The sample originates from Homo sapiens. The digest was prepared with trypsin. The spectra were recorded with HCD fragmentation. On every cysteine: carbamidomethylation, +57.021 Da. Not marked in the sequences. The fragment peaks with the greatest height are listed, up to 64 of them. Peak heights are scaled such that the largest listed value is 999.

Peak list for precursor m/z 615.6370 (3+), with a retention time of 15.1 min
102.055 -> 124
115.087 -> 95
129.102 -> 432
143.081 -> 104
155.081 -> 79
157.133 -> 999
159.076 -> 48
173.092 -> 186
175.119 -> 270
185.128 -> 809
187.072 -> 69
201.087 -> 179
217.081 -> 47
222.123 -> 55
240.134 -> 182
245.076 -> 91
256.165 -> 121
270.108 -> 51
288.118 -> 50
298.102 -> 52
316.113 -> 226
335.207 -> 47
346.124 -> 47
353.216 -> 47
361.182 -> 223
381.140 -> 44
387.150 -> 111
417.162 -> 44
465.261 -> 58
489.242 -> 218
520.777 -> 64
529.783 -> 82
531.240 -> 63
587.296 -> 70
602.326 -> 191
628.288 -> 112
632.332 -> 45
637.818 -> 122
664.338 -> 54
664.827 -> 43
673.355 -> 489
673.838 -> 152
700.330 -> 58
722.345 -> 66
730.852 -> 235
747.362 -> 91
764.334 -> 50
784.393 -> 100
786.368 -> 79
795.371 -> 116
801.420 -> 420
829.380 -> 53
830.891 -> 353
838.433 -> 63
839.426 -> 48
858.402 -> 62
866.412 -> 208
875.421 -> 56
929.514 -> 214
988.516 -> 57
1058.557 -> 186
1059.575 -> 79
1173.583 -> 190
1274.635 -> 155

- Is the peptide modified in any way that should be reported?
  Affirmative: deamidation on N8.

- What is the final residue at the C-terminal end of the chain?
  R, arginine.

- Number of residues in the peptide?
  17 residues in total.

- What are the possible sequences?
  LAAEDATN(deam)EKQALQGER
How sure: 99%

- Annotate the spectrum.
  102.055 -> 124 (imm. E)
115.087 -> 95 (internal AA-CO)
129.102 -> 432 (unknown)
143.081 -> 104 (internal AA)
155.081 -> 79 (internal AT-H2O)
157.133 -> 999 (a2)
159.076 -> 48 (internal DA-CO)
173.092 -> 186 (internal AT)
175.119 -> 270 (y1)
185.128 -> 809 (b2)
187.072 -> 69 (internal DA)
201.087 -> 179 (internal AE)
217.081 -> 47 (internal TN(deam))
222.123 -> 55 (unknown)
240.134 -> 182 (unknown)
245.076 -> 91 (internal ED)
256.165 -> 121 (b3)
270.108 -> 51 (internal DAT-H2O)
288.118 -> 50 (internal DAT)
298.102 -> 52 (internal AED-H2O)
316.113 -> 226 (internal AED)
335.207 -> 47 (unknown)
346.124 -> 47 (internal TN(deam)E)
353.216 -> 47 (unknown)
361.182 -> 223 (y3)
381.140 -> 44 (unknown)
387.150 -> 111 (internal AAED)
417.162 -> 44 (internal EDAT)
465.261 -> 58 (y8++)
489.242 -> 218 (y4)
520.777 -> 64 (y9-H2O++)
529.783 -> 82 (y9++)
531.240 -> 63 (unknown)
587.296 -> 70 (y10++)
602.326 -> 191 (y5)
628.288 -> 112 (unknown)
632.332 -> 45 (unknown)
637.818 -> 122 (y11++)
664.338 -> 54 (y12-H2O++)
664.827 -> 43 (y12-NH3++)
673.355 -> 489 (unknown)
673.838 -> 152 (unknown)
700.330 -> 58 (unknown)
722.345 -> 66 (y13-NH3++)
730.852 -> 235 (y13++)
747.362 -> 91 (unknown)
764.334 -> 50 (unknown)
784.393 -> 100 (y7-NH3)
786.368 -> 79 (y14-H2O++)
795.371 -> 116 (y14++)
801.420 -> 420 (y7)
829.380 -> 53 (unknown)
830.891 -> 353 (y15++)
838.433 -> 63 (unknown)
839.426 -> 48 (unknown)
858.402 -> 62 (unknown)
866.412 -> 208 (y16++)
875.421 -> 56 (unknown)
929.514 -> 214 (y8)
988.516 -> 57 (unknown)
1058.557 -> 186 (y9)
1059.575 -> 79 (unknown)
1173.583 -> 190 (y10)
1274.635 -> 155 (y11)

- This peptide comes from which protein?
  Neurofilament light polypeptide (NEFL, P07196), residues 148 to 164.

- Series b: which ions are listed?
  b2 and b3.

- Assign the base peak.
  That peak, m/z 157.133, is a2: the first 2 residues (LA), charge 1+, minus CO.

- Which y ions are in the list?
  y1, y3, y4, y5, y7, y8, y9, y10, y11, y13, y14, y15 and y16.